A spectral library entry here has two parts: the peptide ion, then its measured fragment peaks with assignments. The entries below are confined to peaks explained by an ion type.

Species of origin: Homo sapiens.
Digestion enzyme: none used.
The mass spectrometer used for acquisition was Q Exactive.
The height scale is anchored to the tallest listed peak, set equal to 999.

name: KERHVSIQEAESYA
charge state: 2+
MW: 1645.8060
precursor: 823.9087
136.076[91] "imm(Y)"
223.107[66] "int(SY-CO)"
251.103[79] "int(SY)"
253.118[116] "y2"
340.150[38] "y3"
414.242[34] "b3"
645.823[78] "b11-NH3++"
650.377[173] "b5"
719.393[35] "b6-H2O"
850.498[130] "b7"
978.549[299] "b8"
1107.604[338] "b9"
1160.618[101] "b10-H2O"
1178.625[553] "b10"
1307.671[949] "b11"
1366.710[106] "a12"
1376.689[674] "b12-H2O"
1394.686[999] "b12"
1529.767[362] "a13"
1539.744[440] "b13-H2O"
1557.771[756] "b13"
Estimated probability: 0.99

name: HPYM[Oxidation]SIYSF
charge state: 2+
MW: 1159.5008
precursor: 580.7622
136.076[999] "imm(Y)"
166.086[978] "y1"
223.108[171] "int(YS-CO)"
235.120[399] "b2"
251.103[210] "int(YS)"
253.118[894] "y2"
380.171[167] "b3-H2O"
398.174[124] "y3-H2O"
408.159[107] "int(PYM[Oxidation])"
416.182[74] "y3"
614.238[227] "b5-H2O"
632.248[329] "b5"
681.338[124] "b6-CH4SO"
717.337[606] "a6"
727.323[538] "b6-H2O"
745.332[587] "b6"
844.398[177] "b7-CH4SO"
880.401[129] "a7"
890.383[428] "b7-H2O"
908.399[417] "b7"
977.416[222] "b8-H2O"
995.431[100] "b8"
Estimated probability: 0.99